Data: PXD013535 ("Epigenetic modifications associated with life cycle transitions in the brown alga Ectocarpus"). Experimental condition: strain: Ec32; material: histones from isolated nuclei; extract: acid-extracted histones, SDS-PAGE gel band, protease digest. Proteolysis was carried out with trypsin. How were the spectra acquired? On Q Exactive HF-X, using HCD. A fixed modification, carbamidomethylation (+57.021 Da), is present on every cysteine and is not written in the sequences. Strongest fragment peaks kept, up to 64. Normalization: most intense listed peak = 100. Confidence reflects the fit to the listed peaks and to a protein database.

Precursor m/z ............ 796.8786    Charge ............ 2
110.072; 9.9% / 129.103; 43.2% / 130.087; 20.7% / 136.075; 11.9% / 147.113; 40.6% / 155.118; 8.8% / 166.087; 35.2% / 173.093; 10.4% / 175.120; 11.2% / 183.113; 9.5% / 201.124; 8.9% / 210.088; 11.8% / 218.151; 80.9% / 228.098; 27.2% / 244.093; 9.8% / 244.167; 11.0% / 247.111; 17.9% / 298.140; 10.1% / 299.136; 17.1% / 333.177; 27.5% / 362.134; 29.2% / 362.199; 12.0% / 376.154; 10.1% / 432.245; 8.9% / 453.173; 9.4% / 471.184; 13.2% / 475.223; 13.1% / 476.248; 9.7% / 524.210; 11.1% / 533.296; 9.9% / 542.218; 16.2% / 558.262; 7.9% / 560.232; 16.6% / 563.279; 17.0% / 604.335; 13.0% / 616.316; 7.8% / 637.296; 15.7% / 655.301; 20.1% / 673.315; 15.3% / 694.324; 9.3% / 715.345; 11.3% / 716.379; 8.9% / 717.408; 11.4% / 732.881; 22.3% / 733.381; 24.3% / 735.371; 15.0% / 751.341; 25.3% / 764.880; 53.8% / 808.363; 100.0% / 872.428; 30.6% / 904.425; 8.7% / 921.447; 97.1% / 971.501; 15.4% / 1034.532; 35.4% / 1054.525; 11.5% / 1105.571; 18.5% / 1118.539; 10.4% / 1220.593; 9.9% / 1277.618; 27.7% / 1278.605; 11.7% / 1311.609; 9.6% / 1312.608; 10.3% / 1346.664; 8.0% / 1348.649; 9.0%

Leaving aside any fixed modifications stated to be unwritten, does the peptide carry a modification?
The answer is yes: oxidation on M2 and oxidation on M5.

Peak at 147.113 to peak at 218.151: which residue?
The difference is 71.038, which corresponds to alanine (A), residue mass 71.037.

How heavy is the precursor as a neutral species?
Computed: 1591.743 Da. Method: (m/z − 1.00728) × 2.

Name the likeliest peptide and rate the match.
VM(ox)DLM(ox)VHMATVDAK
Chance of being right: 99%

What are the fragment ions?
| m/z | ion |
|---|---|
| 110.072 | immonium H |
| 129.103 | y1-H2O |
| 130.087 | y1-NH3 |
| 147.113 | y1 |
| 183.113 | b2-CH4SO |
| 201.124 | y2-NH3 |
| 218.151 | y2 |
| 247.111 | b2 |
| 298.140 | b3-CH4SO |
| 333.177 | y3 |
| 362.134 | b3 |
| 376.154 | int(M(ox)DL) |
| 432.245 | y4 |
| 475.223 | b4 |
| 533.296 | y5 |
| 558.262 | b5-CH4SO |
| 604.335 | y6 |
| 616.316 | y11 2+ |
| 735.371 | y7 |
| 764.880 | parent-CH4SO 2+ |
| 872.428 | y8 |
| 971.501 | y9 |
| 1118.539 | y10 |
| 1311.609 | b12-CH4SO |
| 1312.608 | b12-CH4SO isotope |
| 1346.664 | y12 |